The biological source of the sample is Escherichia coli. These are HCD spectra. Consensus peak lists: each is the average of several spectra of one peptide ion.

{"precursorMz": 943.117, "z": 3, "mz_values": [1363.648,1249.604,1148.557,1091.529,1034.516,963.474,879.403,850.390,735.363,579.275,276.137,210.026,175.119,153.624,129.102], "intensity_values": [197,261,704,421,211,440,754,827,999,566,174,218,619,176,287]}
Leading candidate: M(+15.99)KDLSSNTQALTGTNTGGAIDGVSTTDR (prob. 90%)
PTMs: oxidation on M1
Molecular formula: C112H191N35O48S
Calculated mass: 2826.3301 Da
Bonds covered: 11 of 27
Protein match: Ferrienterobactin receptor (fepA, P05825)
Position in protein: 396-423
Ions assigned: y1 (175.119); b2 (276.137); y5 (579.275); y7 (735.363); y8 (850.390); y9 (963.474); y10 (1034.516); y11 (1091.529); y12 (1148.557); y13 (1249.604); b13 (1363.648)